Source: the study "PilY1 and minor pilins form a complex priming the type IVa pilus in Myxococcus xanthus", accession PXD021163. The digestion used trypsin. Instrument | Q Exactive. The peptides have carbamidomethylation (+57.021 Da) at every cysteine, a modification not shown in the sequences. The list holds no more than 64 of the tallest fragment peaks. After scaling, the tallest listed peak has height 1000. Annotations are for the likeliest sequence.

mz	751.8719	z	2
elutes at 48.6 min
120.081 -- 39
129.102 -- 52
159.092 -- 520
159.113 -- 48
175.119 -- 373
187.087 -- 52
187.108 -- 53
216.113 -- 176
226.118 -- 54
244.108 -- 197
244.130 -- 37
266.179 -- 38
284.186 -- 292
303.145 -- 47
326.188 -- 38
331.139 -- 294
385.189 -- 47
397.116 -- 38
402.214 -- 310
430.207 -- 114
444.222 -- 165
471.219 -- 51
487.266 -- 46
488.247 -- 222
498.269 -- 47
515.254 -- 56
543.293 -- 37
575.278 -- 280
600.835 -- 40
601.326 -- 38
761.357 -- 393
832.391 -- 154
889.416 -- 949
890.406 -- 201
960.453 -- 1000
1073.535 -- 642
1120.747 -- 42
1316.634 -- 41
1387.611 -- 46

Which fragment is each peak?
y9 = 960.453, y8 = 889.416, y10 = 1073.535, imm(W) = 159.092, y6 = 761.357, y1 = 175.119, a4 = 402.214, SGW internal = 331.139, y5 = 575.278, y4 = 488.247, GW internal = 244.108, GW-CO internal = 216.113, SGWL internal = 444.222, y7 = 832.391, b4 = 430.207, b3-H2O = 226.118, b2 = 187.108, y4-NH3 = 471.219, a2 = 159.113, y12 = 1316.634, b5 = 543.293, b3 = 244.130

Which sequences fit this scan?
VSGWLAGAWSPTDR
Probability correct: 0.99